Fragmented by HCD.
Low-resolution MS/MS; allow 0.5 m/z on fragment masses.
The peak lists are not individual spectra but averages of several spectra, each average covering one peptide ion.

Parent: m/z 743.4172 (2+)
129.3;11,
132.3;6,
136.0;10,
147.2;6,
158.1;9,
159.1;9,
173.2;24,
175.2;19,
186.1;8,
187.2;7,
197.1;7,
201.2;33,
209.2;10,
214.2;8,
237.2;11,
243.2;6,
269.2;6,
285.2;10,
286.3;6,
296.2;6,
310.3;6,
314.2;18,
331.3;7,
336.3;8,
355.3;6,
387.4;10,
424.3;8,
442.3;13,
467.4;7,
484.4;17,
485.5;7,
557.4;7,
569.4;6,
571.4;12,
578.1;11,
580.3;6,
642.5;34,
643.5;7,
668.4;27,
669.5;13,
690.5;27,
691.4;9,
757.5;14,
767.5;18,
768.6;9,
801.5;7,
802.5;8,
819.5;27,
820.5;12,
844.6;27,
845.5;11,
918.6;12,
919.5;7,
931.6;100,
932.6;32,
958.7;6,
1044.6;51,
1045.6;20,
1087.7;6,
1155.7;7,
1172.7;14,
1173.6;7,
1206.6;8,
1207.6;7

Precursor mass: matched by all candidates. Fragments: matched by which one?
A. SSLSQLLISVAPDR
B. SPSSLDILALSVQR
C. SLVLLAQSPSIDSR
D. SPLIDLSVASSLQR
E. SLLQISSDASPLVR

E fits best. Tally of matched b and y ions: 4 for A, 1 for B, 3 for C, 2 for D and 13 for E.

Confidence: 0.99
Annotated peaks: y(9) at 931.6; y(10) at 1044.6; y(6) or b(6) at 642.5; b(2) at 201.2; y(9)+i at 932.6; y(8) at 844.6; a(2) at 173.2; y(10)+i at 1045.6; y(1) at 175.2; b(3) at 314.2; y(4) at 484.4; y(11) at 1172.7; y(7) at 757.5; b(4) at 442.3; y(5) at 571.4; y(11)-H2O²⁺ at 578.1; y(8)+i at 845.5; y(3) at 387.4; y(1)-NH3 at 158.1; b(4)-H2O at 424.3; y(11)-NH3 at 1155.7; y(4)+i at 485.5; y(11)+i at 1173.6; y(4)-NH3 at 467.4; b(3)-H2O at 296.2